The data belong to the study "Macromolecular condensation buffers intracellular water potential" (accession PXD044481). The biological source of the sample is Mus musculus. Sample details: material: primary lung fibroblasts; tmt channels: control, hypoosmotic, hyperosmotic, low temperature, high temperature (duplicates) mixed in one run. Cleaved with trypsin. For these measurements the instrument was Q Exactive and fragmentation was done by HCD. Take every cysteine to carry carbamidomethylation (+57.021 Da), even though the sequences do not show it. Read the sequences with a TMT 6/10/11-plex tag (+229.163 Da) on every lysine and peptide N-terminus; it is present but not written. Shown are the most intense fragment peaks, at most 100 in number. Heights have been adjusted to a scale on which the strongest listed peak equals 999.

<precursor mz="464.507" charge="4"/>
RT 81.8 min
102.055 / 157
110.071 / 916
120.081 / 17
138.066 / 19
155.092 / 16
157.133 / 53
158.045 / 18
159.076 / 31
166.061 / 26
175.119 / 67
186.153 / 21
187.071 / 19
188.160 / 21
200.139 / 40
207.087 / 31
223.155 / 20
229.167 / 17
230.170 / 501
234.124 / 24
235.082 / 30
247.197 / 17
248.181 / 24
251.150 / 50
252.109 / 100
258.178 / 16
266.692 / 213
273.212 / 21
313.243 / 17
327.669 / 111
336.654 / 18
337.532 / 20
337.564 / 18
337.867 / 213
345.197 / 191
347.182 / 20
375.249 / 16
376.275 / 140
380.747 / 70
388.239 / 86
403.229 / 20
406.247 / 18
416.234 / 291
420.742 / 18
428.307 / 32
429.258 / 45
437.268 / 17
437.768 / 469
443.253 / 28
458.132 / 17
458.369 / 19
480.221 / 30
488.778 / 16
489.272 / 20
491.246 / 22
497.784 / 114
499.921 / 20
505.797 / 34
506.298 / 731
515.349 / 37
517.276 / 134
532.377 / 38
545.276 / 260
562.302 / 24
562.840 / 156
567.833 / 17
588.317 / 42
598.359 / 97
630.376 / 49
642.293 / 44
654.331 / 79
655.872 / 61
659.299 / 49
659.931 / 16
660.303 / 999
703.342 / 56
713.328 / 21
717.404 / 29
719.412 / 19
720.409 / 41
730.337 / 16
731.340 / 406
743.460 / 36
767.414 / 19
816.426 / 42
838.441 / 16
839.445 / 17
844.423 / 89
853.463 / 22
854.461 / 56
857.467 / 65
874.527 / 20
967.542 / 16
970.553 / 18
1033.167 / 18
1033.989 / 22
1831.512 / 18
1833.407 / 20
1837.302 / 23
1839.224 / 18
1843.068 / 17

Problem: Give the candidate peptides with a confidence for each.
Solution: DAEDALHNLDRK
Est. probability: 0.99

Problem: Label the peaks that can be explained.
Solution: imm(E) (102.055), imm(H) (110.071), internal DA-CO (159.076), internal DA (187.071), internal LH-CO (223.155), whole tag (230.170), internal LH (251.150), internal HN (252.109), y2-NH3++ (258.178), y2++ (266.692), y6+++ (337.867), b1+ (345.197), y1+ (376.275), y4++ (380.747), a2+ (388.239), b2+ (416.234), y5-NH3++ (429.258), y5++ (437.768), internal HNLD (480.221), b7++ (491.246), y6-NH3++ (497.784), y6++ (506.298), y2-NH3+ (515.349), a3+ (517.276), y2+ (532.377), b3+ (545.276), y7++ (562.840), y8++ (598.359), y3-NH3+ (630.376), b4-H2O+ (642.293), y9++ (655.872), b4+ (660.303), a5+ (703.342), b5-H2O+ (713.328), b5+ (731.340), y4-NH3+ (743.460), a6+ (816.426), b6+ (844.423), y5+ (874.527)

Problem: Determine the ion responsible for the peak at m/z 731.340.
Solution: Assignment for m/z 731.340: b5+, i.e. the first 5 residues (DAEDA), charge 1+.